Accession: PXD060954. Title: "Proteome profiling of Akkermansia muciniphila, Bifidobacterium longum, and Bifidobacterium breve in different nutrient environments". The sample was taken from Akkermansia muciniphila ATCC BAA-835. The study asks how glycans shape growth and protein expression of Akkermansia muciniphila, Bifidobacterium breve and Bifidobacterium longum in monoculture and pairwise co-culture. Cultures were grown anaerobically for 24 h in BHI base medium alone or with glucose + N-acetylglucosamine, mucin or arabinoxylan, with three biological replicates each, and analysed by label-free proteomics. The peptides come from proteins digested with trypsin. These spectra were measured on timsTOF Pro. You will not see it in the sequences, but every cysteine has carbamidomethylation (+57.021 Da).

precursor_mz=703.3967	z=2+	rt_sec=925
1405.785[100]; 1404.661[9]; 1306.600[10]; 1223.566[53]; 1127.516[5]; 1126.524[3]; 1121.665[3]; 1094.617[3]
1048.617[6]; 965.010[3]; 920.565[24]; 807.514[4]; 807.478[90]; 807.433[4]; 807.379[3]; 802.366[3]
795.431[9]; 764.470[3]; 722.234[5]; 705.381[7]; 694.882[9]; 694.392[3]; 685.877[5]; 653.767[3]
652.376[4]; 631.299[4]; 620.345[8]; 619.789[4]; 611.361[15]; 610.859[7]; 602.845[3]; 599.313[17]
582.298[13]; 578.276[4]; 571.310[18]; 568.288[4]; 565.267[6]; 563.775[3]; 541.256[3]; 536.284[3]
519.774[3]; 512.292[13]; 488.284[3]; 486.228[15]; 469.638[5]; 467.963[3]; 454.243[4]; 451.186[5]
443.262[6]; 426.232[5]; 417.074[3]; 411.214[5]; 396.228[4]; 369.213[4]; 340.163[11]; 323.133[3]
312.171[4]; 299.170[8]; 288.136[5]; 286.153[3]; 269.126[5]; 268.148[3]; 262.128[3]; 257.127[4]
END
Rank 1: GQTAQLPVVSLHR - 0.99
Chemical formula: C61H104N20O18 | Matched intensity: 54% | Backbone bonds with an ion: 7 of 12 | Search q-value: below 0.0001 | Protein's organism: Akkermansia muciniphila | Stretches of unproven order: G1-Q2, T3-A4, P7-V8, S10-L11, H12-R13
Annotation: b(3)-H2O (269.126) | b(4)-H2O (340.163) | b(5) (486.228) | y(4) (512.292) | b(6) (599.313) | y(11)++ (610.859) | y(5) (611.361) | parent-H2O++ (694.392) | parent-NH3++ (694.882) | b(8) (795.431) | y(7) (807.478) | y(8) (920.565) | y(9) (1048.617) | b(11) (1094.617) | parent (1405.785)